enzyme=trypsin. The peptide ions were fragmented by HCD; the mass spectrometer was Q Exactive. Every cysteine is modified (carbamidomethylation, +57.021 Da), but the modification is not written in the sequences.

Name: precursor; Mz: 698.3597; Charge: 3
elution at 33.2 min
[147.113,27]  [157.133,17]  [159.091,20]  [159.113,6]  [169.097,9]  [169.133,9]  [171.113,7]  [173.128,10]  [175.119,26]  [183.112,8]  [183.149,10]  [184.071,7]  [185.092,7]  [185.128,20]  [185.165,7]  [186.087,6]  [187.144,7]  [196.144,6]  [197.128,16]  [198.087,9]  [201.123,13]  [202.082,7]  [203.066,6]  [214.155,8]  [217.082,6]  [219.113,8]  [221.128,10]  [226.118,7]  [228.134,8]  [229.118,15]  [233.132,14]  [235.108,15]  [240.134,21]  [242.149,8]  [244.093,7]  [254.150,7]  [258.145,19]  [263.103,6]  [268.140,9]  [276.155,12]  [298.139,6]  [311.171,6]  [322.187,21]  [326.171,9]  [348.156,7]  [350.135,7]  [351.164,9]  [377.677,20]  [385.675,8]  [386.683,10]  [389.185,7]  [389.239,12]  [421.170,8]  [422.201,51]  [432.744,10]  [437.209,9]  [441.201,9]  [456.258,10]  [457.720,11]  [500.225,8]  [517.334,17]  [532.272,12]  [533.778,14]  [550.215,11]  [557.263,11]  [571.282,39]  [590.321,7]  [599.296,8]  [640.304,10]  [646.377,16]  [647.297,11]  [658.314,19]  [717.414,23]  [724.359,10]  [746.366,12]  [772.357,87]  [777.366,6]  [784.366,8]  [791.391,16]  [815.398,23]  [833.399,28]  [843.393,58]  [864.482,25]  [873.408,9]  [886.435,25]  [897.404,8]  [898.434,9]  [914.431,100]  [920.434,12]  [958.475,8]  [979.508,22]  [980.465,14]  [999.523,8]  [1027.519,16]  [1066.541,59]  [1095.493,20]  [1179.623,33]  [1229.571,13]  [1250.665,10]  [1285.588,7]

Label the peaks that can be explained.
147.113,y_1 +K
276.155,y_2 +E
389.239,y_3 +L
517.334,y_4 +K
646.377,y_5 +E
717.414,y_6 +A
864.482,y_7 +F
432.744,y_7++
979.508,y_8 +D
1066.541,y_9 +S
533.778,y_9++
1179.623,y_10 +L
590.321,y_10++
1250.665,y_11 +A
456.258,b_4
571.282,b_5 +D
658.314,b_6 +S
772.357,b_7 +N
386.683,b_7++
843.393,b_8 +A
422.201,b_8++
914.431,b_9 +A
457.720,b_9++
1027.519,b_10 +L
1229.571,b_12 +SD
258.145,y_2-H2O
640.304,b_6-H2O
377.677,b_7-H2O++
897.404,b_9-NH3
815.398,a_8
886.435,a_9
999.523,a_10
157.133,int. AL-CO
173.128,int. LS-CO
183.112,int. LS-H2O
184.071,int. SN-H2O
185.128,int. AL
186.087,int. NA
201.123,int. LS
202.082,int. SN
203.066,int. DS
219.113,int. FA
229.118,int. LD
235.108,int. DF-CO
263.103,int. DF
348.156,int. FAE
350.135,int. SDF
421.170,int. SDFA

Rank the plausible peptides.
RGELDSNAALSDFAEKLEK, confident
Probable second peptide in the scan: M(ox)RHLM(ox)SPLDFSVDELDR, charge 3, m/z 698.33; its peaks: y_1 175.119, b_3 441.201, y_4 532.272, y_5 647.297, y_6 746.366, y_7 833.399, y_8 980.465, y_9 1095.493